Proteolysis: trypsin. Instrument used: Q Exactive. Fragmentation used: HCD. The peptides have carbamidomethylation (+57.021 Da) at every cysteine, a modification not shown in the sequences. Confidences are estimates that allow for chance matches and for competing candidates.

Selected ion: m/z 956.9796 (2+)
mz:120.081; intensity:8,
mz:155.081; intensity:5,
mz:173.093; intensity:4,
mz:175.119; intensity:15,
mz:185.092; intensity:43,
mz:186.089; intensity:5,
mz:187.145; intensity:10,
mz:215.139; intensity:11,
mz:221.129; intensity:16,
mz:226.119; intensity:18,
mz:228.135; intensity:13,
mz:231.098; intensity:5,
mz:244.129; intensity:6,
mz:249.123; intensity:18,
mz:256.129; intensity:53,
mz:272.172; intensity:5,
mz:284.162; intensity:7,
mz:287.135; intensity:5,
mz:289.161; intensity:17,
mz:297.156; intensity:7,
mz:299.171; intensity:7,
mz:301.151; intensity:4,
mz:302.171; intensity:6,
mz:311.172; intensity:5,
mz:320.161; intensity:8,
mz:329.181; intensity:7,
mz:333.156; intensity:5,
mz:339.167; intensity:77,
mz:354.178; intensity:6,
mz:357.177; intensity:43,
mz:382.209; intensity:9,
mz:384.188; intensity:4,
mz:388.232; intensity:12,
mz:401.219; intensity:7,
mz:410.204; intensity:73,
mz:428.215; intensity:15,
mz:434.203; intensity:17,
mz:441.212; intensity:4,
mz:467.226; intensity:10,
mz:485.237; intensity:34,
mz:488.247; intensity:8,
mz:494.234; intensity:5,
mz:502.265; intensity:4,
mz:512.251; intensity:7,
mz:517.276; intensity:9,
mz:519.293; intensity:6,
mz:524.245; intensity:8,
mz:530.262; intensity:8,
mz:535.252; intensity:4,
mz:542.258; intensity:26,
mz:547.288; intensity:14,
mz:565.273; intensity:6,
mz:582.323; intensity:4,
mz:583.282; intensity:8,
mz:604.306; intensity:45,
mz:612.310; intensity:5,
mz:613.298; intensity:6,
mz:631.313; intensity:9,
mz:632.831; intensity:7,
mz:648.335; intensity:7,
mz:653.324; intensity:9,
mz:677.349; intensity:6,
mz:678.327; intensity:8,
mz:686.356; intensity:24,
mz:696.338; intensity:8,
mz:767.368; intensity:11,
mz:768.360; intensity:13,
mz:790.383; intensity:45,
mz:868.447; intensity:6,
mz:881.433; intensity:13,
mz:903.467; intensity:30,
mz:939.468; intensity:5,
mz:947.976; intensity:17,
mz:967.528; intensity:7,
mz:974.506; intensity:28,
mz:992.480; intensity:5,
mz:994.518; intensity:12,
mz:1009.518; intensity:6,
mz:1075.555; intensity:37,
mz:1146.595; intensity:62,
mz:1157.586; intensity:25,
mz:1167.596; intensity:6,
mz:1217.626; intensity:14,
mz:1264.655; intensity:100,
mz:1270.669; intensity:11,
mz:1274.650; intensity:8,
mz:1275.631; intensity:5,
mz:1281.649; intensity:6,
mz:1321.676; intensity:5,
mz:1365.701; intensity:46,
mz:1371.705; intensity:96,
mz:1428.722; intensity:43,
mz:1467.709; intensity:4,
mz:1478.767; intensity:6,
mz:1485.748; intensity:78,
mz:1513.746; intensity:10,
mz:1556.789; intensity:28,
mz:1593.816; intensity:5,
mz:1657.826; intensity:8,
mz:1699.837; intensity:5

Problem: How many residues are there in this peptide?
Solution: Its length is 20 residues.

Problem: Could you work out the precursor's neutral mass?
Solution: The neutral mass is 1911.945 Da, from (m/z − 1.00728) × 2.

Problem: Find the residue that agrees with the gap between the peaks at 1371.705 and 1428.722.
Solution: Gap 57.017: glycine (G), residue mass 57.021.

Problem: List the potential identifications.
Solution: (ac)-AAATAGGPGAATALWSEVNR
Assignment confidence: secure, 99%
Lower-ranked matches: none

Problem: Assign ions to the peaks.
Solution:
175.119 y1
289.161 y2
388.232 y3
517.276 y4
604.306 y5
790.383 y6
903.467 y7
974.506 y8
1075.555 y9
1146.595 y10
1217.626 y11
1274.650 y12
1371.705 y13
686.356 y13++
1428.722 y14
1485.748 y15
1556.789 y16
1657.826 y17
185.092 b2
256.129 b3
357.177 b4
428.215 b5
485.237 b6
542.258 b7
696.338 b9
767.368 b10
677.349 y13-H2O++
339.167 b4-H2O
410.204 b5-H2O
467.226 b6-H2O
524.245 b7-H2O
678.327 b9-H2O
992.480 b13-H2O
228.135 a3
329.181 a4
947.976 parent-H2O++
155.081 GP internal
173.093 AT internal
186.089 AGG internal
226.119 PGA internal
244.129 AAT internal
287.135 TAGG internal
297.156 PGAA internal
301.151 ATAG internal
Further peaks fit a co-eluting peptide: TLSVNEIYLLDSGAQYK (2+, m/z 957.50): b2 215.139, b3 302.171, y6 653.324, y8 881.433, y9 994.518, y10 1157.586, y11 1270.669, y13 1513.746